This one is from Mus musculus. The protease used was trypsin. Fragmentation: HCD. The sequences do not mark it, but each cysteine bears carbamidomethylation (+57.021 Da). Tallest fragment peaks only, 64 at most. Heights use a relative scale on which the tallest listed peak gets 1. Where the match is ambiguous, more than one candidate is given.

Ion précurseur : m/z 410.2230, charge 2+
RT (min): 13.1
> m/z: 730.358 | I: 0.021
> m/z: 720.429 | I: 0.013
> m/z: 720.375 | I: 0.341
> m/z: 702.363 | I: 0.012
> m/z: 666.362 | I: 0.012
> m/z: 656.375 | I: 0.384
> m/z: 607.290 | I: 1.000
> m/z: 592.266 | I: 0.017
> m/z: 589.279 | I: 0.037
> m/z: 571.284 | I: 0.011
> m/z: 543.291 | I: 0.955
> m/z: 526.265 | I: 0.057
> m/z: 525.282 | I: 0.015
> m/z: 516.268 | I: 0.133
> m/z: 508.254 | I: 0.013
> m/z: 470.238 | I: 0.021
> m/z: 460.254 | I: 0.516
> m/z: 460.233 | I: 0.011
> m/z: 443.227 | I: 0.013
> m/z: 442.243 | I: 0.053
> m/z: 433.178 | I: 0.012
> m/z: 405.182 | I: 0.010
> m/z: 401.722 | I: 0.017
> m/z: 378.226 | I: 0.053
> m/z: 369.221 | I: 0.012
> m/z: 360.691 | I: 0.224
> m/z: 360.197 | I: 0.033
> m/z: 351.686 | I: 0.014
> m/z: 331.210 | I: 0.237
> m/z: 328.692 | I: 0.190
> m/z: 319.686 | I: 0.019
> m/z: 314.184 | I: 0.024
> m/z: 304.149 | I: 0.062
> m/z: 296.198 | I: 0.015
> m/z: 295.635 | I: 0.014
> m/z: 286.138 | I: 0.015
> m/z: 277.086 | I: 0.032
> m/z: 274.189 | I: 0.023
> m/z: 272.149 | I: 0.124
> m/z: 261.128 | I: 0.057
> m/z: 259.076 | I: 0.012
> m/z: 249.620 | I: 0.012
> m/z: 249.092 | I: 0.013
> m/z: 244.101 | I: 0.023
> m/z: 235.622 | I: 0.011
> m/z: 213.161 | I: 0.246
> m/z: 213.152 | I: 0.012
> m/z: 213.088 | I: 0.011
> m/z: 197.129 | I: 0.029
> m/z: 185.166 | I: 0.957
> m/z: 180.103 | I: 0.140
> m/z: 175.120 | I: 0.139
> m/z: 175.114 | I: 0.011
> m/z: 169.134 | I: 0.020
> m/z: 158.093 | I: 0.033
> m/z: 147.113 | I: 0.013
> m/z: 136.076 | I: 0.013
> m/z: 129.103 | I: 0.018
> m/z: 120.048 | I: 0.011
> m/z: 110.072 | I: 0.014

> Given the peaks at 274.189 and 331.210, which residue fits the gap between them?
Difference 57.021, in line with glycine (G) (residue mass 57.021).

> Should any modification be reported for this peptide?
Yes. Modification list: oxidation on M3.

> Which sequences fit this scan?
VLM[+15.9949]EGVR
Reliability: 0.99
Runners-up: -

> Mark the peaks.
158.09 -> y(1)-NH3, 175.12 -> y(1), 185.17 -> a(2), 213.16 -> b(2), 249.09 -> internal M[+15.9949]E-CO, 259.08 -> internal M[+15.9949]E-H2O, 261.13 -> internal LM[+15.9949], 272.15 -> y(5)-CH4SO(2+), 274.19 -> y(2), 277.09 -> internal M[+15.9949]E, 286.14 -> internal EGV, 295.64 -> y(5)-NH3(2+), 296.20 -> b(3)-CH4SO, 304.15 -> y(5)(2+), 314.18 -> y(3)-NH3, 328.69 -> y(6)-CH4SO(2+), 331.21 -> y(3), 351.69 -> y(6)-H2O(2+), 360.20 -> b(3), 360.69 -> y(6)(2+), 378.23 -> parent-CH4SO(2+), 433.18 -> internal M[+15.9949]EGV, 442.24 -> y(4)-H2O, 443.23 -> y(4)-NH3, 460.25 -> y(4), 543.29 -> y(5)-CH4SO, 589.28 -> y(5)-H2O, 607.29 -> y(5), 656.38 -> y(6)-CH4SO, 702.36 -> y(6)-H2O, 720.38 -> y(6)